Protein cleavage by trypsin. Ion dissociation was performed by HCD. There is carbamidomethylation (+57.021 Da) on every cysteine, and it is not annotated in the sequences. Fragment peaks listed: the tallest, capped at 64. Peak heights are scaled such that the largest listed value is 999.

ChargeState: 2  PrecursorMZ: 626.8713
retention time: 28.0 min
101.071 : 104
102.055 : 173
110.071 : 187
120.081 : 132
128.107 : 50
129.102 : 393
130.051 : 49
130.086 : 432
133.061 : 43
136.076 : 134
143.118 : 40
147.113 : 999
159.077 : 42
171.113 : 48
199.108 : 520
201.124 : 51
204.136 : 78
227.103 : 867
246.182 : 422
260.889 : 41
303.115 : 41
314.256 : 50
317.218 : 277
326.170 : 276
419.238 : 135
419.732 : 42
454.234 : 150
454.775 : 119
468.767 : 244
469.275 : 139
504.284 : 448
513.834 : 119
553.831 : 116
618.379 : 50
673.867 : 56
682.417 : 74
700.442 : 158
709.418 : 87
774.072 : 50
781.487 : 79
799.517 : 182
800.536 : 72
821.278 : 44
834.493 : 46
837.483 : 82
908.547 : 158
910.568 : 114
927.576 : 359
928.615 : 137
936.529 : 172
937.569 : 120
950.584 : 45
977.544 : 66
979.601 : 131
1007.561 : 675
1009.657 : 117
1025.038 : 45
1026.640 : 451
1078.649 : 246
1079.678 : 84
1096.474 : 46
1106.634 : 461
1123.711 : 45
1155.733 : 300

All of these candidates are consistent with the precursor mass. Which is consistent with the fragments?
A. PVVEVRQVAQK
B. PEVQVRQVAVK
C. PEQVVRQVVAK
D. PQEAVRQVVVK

Candidate B, PEVQVRQVAVK. The b and y ions that match come to 2 for A, 17 for B, 12 for C and 5 for D.

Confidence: 99%
Fragment matches:
147.113 y1
227.103 b2
1007.561 b9
199.108 a2
1106.634 b10
1026.640 y9
504.284 b9^2
130.086 y1-NH3
246.182 y2
129.102 y1-H2O
927.576 y8
317.218 y3
326.170 b3
468.767 b8^2
799.517 y7
102.055 immonium E
936.529 b8
700.442 y6
454.234 b4
419.238 b7^2
513.834 y9^2
101.071 immonium Q
171.113 internal VA
143.118 internal VA-CO